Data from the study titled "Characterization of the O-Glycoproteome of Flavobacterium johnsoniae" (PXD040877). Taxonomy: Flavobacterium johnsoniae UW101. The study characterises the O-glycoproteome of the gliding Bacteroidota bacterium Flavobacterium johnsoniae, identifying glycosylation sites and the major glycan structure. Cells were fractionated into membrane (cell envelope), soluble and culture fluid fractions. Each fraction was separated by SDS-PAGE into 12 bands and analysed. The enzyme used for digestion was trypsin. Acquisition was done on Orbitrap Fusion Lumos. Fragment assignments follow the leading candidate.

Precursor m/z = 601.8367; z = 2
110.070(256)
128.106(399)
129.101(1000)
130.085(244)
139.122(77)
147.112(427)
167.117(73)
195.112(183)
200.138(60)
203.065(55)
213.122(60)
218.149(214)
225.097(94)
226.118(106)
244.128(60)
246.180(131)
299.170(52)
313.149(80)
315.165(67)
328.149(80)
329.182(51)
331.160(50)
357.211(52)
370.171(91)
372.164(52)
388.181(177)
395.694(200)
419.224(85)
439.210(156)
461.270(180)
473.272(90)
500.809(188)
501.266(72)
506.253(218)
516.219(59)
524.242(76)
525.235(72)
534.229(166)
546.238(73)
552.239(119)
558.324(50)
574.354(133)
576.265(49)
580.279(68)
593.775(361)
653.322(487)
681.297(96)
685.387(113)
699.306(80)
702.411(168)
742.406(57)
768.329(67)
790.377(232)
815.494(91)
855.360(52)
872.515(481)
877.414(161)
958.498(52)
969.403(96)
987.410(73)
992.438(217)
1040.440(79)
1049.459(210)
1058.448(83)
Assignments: 129.10 is y(1)-18, 872.52 is y(8), 147.11 is y(1), 130.09 is y(1)-17, 500.81 is y(9)(2+), 461.27 is y(4), 388.18 is b(4), 702.41 is y(6), 574.35 is y(5), 246.18 is y(2), 685.39 is y(6)-17, 370.17 is b(4)-18, 815.49 is y(7), 473.27 is a(5), 313.15 is b(3)-18, 501.27 is b(5), 315.17 is b(6)(2+), 742.41 is b(7), 203.07 is b(2), 357.21 is y(3)-17, 299.17 is GIQ internal, 329.18 is QLS internal, 558.32 is y(10)(2+), 331.16 is b(3)
Peptide candidates: {"SDKGIQLSQVK": 0.99}
Modifications: none
Calculated mass: 1201.6667 Da
Error: -6.5 ppm
Bond coverage: 9 of 10
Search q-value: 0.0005
From protein: Dihydrolipoamide acetyltransferase component of pyruvate dehydrogenase complex (Fjoh_1552, A5FJN7)
Position in protein: 260-270
Specificity: one end was not made by the enzyme